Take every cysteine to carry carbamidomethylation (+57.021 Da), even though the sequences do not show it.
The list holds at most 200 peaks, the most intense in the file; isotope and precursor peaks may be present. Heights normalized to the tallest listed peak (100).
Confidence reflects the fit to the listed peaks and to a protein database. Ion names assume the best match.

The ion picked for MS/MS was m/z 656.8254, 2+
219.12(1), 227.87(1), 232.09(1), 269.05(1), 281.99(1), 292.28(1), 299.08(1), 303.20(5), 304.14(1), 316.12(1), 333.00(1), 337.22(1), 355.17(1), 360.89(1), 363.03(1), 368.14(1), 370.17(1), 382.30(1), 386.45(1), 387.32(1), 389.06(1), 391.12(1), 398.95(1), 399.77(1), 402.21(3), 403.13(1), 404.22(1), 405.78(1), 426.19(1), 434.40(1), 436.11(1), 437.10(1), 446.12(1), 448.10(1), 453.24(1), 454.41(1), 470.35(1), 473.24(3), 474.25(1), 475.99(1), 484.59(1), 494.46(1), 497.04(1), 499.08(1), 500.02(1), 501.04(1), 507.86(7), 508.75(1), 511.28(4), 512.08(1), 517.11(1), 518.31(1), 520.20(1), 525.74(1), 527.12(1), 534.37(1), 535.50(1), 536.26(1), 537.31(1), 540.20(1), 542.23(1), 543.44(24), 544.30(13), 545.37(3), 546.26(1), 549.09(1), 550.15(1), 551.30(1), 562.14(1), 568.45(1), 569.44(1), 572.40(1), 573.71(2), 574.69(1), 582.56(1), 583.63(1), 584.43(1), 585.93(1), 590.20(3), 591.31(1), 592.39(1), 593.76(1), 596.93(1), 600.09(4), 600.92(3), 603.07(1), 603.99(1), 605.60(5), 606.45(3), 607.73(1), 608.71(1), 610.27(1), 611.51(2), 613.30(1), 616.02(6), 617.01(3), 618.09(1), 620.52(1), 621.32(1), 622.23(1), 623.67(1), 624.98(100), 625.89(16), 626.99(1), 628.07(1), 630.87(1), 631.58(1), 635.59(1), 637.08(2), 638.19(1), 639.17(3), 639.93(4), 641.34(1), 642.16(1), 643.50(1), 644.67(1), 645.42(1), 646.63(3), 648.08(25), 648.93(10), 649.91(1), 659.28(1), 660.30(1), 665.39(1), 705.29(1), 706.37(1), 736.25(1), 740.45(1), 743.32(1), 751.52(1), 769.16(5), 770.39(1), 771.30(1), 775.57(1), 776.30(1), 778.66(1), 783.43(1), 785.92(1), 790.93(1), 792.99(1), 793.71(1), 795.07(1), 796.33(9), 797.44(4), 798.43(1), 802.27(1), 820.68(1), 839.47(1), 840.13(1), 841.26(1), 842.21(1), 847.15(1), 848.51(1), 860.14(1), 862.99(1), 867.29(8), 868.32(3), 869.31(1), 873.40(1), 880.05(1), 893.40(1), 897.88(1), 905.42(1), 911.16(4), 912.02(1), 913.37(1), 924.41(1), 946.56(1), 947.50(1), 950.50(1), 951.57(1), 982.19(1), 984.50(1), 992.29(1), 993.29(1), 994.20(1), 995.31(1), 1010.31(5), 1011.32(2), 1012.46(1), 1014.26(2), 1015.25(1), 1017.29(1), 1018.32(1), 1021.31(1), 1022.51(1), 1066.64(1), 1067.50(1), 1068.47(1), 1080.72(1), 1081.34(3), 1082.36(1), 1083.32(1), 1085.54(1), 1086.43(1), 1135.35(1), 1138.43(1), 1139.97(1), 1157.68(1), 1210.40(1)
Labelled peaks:
y3: 303.20
y4: 402.21
y4 isotope: 403.13
y5: 473.24
y5 isotope: 474.25
y10++: 507.86
y11++: 543.44
precursor-H2O++: 648.08
b7: 769.16
y8: 796.33
y8 isotope: 797.44
y9: 867.29
y9 isotope: 868.32
b9: 911.16
b9 isotope: 912.02
b10: 1010.31
b10 isotope: 1011.32
b11: 1081.34
b11 isotope: 1082.36
Match: LNAM[+15.9949]AHDAAVAGR
Match confidence: almost certain, 99%
Modifications: oxidation on M4
Chemical formula: C53H89N19O18S
Theoretical neutral mass: 1311.6354 Da
Error: +0.7 ppm
Intensity explained: 30%
Backbone bonds with an ion: 9 of 12
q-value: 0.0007
Measured neutral mass: 1311.636 Da
Order taken from the database: L1-N2, H6-D7, G12-R13

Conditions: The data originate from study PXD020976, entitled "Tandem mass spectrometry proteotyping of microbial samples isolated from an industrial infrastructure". Microbial isolates from water of two industrial radionuclide storage pools were cultured and identified by tandem mass spectrometry proteotyping (phylopeptidomics). Each isolate proteome was analysed to determine its taxonomy, with no experimental comparison between conditions. Protein cleavage by trypsin. Recorded on LTQ Orbitrap. Fragment masses are of low resolution, good to about 0.5 m/z.